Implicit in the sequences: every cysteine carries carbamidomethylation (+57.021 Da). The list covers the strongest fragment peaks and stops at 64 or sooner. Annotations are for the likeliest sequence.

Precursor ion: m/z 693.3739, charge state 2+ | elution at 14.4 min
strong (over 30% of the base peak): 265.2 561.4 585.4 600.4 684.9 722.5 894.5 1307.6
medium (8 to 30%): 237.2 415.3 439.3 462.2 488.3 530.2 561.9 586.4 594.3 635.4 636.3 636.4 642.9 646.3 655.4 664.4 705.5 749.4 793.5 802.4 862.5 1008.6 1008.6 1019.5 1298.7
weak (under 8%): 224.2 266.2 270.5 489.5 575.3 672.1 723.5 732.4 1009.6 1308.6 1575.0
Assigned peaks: 237.2 [a_2] | 265.2 [b_2] | 488.3 [y_4] | 489.5 [y_4 isotope] | 561.4 [y_10++] | 575.3 [b_5-H2O] | 585.4 [y_5] | 586.4 [y_5 isotope] | 636.4 [a_6] | 642.9 [y_11++] | 646.3 [b_6-H2O] | 664.4 [b_6] | 705.5 [y_6-NH3] | 722.5 [y_6] | 723.5 [y_6 isotope] | 793.5 [y_7] | 894.5 [y_8] | 1008.6 [y_9] | 1009.6 [y_9 isotope]
Best candidate: TYINTAHPDLLK
Probability: 0.99
Modifications: none; Calculated monoisotopic mass: 1384.7351 Da; Mass error: -1.3 ppm; Explained intensity: 57%; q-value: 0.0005; Protein: Vacuolar protein sorting-associated protein 1 (VPS1, P21576); Residues: 525-536; Observed mass: 1384.733 Da; Stretches of unproven order: D9-K12

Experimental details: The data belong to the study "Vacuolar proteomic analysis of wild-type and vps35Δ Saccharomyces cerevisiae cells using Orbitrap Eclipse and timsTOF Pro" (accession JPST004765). The sample was sourced from Saccharomyces cerevisiae. Sample conditions: strain: BY4741; material: isolated vacuoles; genotype: vps35 deletion; time: stationary phase. The peptides come from proteins digested with trypsin. Expect fragment mass errors of up to 0.5 m/z.